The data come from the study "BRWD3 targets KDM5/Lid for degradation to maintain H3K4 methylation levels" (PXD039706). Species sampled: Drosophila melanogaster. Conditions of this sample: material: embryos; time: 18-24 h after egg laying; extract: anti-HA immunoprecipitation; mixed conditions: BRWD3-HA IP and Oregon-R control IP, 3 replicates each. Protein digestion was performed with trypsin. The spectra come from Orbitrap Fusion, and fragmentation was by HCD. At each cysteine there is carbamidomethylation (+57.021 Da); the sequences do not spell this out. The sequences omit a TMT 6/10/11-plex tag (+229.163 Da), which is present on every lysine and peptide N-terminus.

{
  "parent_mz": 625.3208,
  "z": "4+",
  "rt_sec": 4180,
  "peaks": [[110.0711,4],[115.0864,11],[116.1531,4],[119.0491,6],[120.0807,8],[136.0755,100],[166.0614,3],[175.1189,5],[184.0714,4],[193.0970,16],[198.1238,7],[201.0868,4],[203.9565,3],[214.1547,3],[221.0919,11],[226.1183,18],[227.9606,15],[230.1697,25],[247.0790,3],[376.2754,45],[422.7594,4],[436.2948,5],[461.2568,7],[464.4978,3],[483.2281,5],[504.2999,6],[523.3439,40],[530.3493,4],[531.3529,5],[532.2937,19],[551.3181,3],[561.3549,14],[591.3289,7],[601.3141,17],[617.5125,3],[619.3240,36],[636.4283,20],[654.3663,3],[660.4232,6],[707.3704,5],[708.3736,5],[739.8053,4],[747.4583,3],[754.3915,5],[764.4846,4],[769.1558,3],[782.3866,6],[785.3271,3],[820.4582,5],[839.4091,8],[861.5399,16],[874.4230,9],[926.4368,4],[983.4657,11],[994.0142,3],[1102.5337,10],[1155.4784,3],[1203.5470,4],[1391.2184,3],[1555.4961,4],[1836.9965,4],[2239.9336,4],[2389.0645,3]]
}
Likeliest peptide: SSGASYGSGYGYEAAPQIFK
Confidence: 0.99
Modified residues: only the fixed ones | Formula: C108[13C]8H170N24[15N]2O35 | Calculated monoisotopic mass: 2497.2531 Da | Error: +0.4 ppm | Bonds covered: 13 of 19 | Precursor neutral mass: 2497.254 Da
Assigned peaks: 376.2754 is y1+ | 523.3439 is y2+ | 636.4283 is y3+ | 764.4846 is y4+ | 861.5399 is y5+ | 461.2568 is b3+ | 532.2937 is b4+ | 619.3240 is b5+ | 782.3866 is b6+ | 839.4091 is b7+ | 926.4368 is b8+ | 983.4657 is b9+ | 1203.5470 is b11+ | 747.4583 is y4-NH3+ | 422.7594 is y5-NH3++ | 601.3141 is b5-H2O+ | 504.2999 is a4+ | 591.3289 is a5+ | 754.3915 is a6+ | 193.0970 is int YG-CO | 198.1238 is int PQ-CO | 201.0868 is int EA | 221.0919 is int YG | 226.1183 is int PQ | 120.0807 is Imm-F | 136.0755 is Imm-Y | 230.1697 is cleaved tag